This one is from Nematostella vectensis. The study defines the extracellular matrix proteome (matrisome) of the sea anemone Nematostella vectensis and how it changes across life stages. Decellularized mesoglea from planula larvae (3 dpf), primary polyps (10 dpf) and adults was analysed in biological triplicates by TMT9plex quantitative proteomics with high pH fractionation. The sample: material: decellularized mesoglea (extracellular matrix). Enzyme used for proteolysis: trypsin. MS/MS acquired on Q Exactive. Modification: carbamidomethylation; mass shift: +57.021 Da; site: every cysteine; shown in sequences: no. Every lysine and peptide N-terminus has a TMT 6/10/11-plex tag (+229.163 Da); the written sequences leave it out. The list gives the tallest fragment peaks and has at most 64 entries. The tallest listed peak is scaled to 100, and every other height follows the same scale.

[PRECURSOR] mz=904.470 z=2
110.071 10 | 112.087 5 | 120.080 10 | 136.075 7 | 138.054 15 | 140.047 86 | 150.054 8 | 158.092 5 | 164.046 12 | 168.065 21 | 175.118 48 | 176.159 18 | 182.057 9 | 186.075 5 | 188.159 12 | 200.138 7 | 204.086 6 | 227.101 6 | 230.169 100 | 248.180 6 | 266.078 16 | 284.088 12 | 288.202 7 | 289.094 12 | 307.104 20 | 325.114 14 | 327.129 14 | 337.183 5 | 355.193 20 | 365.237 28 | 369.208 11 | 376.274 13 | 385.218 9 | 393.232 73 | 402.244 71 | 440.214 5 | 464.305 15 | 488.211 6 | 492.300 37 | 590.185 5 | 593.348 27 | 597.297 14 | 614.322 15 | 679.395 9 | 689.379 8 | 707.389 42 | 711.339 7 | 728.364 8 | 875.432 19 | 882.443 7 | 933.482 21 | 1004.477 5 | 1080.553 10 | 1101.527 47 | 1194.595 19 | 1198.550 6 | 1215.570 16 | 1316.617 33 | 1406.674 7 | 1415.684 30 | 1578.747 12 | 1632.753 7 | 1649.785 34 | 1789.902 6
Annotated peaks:
  175.118 y(1) +R
  288.202 y(2) +I
  402.244 y(3) +N
  614.322 y(5) +PD
  728.364 y(6) +N
  875.432 y(7) +F
  1004.477 y(8) +E
  1101.527 y(9) +P
  1215.570 y(10) +N
  1316.617 y(11) +T
  1415.684 y(12) +V
  393.232 b(1) +Y
  492.300 b(2) +V
  593.348 b(3) +T
  707.389 b(4) +N
  933.482 b(6) +PE
  1080.553 b(7) +F
  1194.595 b(8) +N
  1406.674 b(10) +PD
  158.092 y(1)-17
  385.218 y(3)-17
  597.297 y(5)-17
  711.339 y(6)-17
  1198.550 y(10)-17
  689.379 b(4)-18
  365.237 a(1)
  464.305 a(2)
  679.395 a(4)
  227.101 internal-PE
  327.129 internal-NPD
  440.214 internal-PDNI
  488.211 internal-NPEF
  112.087 imm. R-17
  120.080 imm. F
  136.075 imm. Y
  230.169 whole tag
Possible identities:
1. YVTNPEFNPDNIR | high, 90%
Share of listed intensity explained: 66%
Bond coverage: 11 of 12
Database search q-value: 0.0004
Residues the ladder does not order: P9-D10